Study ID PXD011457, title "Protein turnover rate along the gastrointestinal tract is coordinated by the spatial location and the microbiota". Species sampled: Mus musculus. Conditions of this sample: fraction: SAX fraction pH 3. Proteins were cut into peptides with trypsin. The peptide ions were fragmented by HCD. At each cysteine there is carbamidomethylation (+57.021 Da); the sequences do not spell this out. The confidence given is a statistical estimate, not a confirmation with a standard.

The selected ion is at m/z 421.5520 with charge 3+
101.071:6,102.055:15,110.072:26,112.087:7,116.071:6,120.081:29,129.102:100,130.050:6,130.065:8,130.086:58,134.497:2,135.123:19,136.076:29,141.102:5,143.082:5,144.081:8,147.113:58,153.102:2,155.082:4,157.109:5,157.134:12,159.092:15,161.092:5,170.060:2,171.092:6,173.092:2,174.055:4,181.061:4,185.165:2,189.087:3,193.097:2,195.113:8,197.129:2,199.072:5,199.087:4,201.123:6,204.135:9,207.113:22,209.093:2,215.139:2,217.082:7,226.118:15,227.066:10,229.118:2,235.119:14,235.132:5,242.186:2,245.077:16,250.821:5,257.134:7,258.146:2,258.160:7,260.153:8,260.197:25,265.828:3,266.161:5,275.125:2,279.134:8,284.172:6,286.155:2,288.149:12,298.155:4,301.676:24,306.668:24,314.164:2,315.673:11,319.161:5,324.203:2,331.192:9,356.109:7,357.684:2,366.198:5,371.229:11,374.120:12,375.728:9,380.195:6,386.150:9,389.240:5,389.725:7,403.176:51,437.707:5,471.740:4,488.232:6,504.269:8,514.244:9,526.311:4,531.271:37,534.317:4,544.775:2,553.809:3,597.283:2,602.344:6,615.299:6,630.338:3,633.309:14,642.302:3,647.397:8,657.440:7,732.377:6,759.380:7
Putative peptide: RMDKVEDELK
Chance of being right: 0.99
Formula: C52H91N15O19S | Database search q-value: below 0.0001 | Protein match: Structural maintenance of chromosomes protein 1A (Smc1a, Q9CU62) | Neutral mass: 1261.634 Da | Stretches of unproven order: R1-M2
Explained peaks: Imm-E = 102.055 | Imm-R-NH3 = 112.087 | y1-H2O = 129.102 | y1-NH3 = 130.086 | y1 = 147.113 | y2-H2O = 242.186 | b4-H2O(2+) = 257.134 | a2 = 260.153 | y2 = 260.197 | b2 = 288.149 | b5-H2O(2+) = 306.668 | b5(2+) = 315.673 | EDE-H2O internal = 356.109 | y6-H2O(2+) = 357.684 | y3-H2O = 371.229 | EDE internal = 374.120 | b6(2+) = 380.195 | b3-NH3 = 386.150 | y3 = 389.240 | b3 = 403.176 | b7(2+) = 437.707 | y4 = 504.269 | b4-NH3 = 514.244 | b4 = 531.271 | a5 = 602.344 | y5-H2O = 615.299 | b5 = 630.338 | y5 = 633.309 | y6 = 732.377 | b6 = 759.380